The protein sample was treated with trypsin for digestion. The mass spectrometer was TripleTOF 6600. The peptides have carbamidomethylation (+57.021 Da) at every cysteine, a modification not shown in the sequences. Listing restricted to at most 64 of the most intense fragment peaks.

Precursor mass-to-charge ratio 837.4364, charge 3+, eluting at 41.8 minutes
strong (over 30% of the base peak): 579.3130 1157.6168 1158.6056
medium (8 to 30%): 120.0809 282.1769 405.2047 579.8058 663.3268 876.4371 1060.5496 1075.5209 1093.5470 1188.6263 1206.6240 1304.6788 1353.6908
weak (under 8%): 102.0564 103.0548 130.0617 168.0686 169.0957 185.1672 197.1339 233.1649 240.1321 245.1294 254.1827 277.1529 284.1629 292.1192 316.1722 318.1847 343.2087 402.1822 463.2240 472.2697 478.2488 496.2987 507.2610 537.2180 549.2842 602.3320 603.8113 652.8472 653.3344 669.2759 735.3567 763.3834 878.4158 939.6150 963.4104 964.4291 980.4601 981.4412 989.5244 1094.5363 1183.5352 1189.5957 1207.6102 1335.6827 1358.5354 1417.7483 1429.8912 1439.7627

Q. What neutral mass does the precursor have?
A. Neutral mass = 3 × (m/z − 1.00728) = 2509.287 Da.

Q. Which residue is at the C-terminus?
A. That is lysine (K).

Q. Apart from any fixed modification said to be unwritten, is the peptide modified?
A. The answer is no.

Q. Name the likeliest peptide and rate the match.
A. LYQMQASGTLLFPAINVNDSVTK
Match probability: 99%

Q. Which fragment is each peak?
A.
| m/z | ion |
|---|---|
| 120.0809 | imm F |
| 169.0957 | PA internal |
| 245.1294 | FP internal |
| 277.1529 | b2 |
| 549.2842 | y5 |
| 579.3130 | y11²⁺ |
| 652.8472 | y12²⁺ |
| 663.3268 | y6 |
| 735.3567 | b6 |
| 876.4371 | y8 |
| 963.4104 | b9-NH3 |
| 980.4601 | b9 |
| 989.5244 | y9 |
| 1060.5496 | y10 |
| 1075.5209 | b10-H2O |
| 1093.5470 | b10 |
| 1157.6168 | y11 |
| 1188.6263 | b11-H2O |
| 1189.5957 | b11-NH3 |
| 1206.6240 | b11 |
| 1304.6788 | y12 |
| 1335.6827 | b12-H2O |
| 1353.6908 | b12 |
| 1417.7483 | y13 |

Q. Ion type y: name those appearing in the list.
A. y5, y6, y8, y9, y10, y11, y12 and y13.

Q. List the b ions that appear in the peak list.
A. b2, b6, b9, b10, b11 and b12.

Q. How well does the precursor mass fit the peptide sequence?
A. Referenced to the computed m/z of 837.4368, the error is -0.5 ppm.